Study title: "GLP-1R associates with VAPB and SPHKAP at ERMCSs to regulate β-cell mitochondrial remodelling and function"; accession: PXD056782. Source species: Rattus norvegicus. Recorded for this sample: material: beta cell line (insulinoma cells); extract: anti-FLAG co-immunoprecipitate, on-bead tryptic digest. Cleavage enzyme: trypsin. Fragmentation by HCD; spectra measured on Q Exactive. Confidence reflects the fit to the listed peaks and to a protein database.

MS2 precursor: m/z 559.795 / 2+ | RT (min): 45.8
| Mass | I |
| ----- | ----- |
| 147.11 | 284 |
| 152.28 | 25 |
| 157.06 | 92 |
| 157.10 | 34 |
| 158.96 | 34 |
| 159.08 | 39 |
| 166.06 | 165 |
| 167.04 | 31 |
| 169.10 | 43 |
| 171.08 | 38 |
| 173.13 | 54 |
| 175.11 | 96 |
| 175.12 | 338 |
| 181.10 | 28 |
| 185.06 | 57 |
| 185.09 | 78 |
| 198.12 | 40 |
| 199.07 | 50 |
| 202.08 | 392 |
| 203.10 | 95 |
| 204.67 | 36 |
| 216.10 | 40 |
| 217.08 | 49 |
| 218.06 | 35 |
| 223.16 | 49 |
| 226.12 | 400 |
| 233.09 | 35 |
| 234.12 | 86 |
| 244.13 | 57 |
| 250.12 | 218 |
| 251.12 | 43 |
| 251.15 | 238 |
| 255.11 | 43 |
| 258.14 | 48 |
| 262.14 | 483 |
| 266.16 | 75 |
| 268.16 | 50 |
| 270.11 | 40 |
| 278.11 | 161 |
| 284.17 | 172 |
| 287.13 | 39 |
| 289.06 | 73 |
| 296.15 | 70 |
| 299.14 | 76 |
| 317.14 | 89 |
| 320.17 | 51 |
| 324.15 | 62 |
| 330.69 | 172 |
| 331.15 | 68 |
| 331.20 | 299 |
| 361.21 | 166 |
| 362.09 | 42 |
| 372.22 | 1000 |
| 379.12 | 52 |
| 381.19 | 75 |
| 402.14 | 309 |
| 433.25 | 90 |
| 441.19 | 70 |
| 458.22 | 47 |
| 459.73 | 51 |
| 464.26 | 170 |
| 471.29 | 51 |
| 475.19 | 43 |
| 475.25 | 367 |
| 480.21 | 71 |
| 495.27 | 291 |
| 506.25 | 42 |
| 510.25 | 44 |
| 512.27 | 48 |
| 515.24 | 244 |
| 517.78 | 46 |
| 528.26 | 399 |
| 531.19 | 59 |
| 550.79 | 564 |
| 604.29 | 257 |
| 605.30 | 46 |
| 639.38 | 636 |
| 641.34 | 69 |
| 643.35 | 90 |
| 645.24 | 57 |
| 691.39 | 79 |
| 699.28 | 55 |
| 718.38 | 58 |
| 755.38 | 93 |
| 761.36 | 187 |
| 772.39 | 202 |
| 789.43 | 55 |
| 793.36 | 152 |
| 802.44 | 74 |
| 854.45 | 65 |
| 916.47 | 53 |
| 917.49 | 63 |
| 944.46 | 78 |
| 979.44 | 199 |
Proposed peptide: TTNYPAVPQK
Confidence: very high
Formula: C50H79N13O16
Theoretical neutral mass: 1117.5768 Da
Matched intensity: 26%
Bond coverage: 6 of 9
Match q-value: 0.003
Order taken from the database: P5-A6, P8-Q9
Explained peaks: y3 at 372.22, y6 at 639.38, precursor-H2O^2+ at 550.79, y1 at 147.11, a2 at 175.11, b2 at 203.10, b3 at 317.14, b2-H2O at 185.09, b3-H2O at 299.14, y7 at 802.44, b4 at 480.21, y4 at 471.29, int(PAV) at 268.16, y2-NH3 at 258.14